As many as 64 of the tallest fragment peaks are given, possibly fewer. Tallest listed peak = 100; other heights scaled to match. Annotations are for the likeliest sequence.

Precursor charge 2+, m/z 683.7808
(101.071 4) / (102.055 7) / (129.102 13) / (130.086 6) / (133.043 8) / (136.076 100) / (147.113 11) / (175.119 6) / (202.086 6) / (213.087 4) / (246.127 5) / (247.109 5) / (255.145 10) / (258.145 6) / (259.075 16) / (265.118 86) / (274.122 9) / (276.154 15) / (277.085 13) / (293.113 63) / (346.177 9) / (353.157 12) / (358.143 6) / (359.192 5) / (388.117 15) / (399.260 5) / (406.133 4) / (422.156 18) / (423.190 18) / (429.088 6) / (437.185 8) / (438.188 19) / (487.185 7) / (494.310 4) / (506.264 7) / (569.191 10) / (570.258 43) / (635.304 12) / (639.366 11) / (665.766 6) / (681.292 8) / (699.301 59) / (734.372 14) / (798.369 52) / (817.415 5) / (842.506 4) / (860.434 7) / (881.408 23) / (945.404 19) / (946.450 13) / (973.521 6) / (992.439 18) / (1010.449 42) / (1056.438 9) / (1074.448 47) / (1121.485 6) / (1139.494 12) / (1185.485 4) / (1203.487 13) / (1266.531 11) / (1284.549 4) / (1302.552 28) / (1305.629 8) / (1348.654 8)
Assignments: 147.11 y1, 276.15 y2, 423.19 y3, 570.26 y4, 699.30 y5, 798.37 y6, 945.40 y7, 1074.45 y8, 1203.49 y9, 293.11 b2, 422.16 b3, 569.19 b4, 129.10 y1-H2O, 130.09 y1-NH3, 258.15 y2-H2O, 359.19 y3-CH4SO, 506.26 y4-CH4SO, 635.30 y5-CH4SO, 681.29 y5-H2O, 734.37 y6-CH4SO, 881.41 y7-CH4SO, 1010.45 y8-CH4SO, 1056.44 y8-H2O, 1139.49 y9-CH4SO, 1185.49 y9-H2O, 265.12 a2, 247.11 M[+15.9949]V internal, 259.08 EM[+15.9949]-H2O internal, 277.09 EM[+15.9949] internal, 102.06 E immonium, 136.08 Y immonium
Sequences that fit:
  YEEM[+15.9949]VEFM[+15.9949]EK | 99%
PTMs: oxidation on M4 and oxidation on M8
Molecular formula: C59H87N11O22S2
Precursor mass error: +0.1 ppm
Intensity explained: 73%
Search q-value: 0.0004
Observed mass: 1365.547 Da
Residues whose order the peaks leave open: none

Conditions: The sample was obtained from Nicotiana benthamiana. Proteins were proteolysed with trypsin. Fragments with a clear isotope pattern were recalculated as singly charged ions.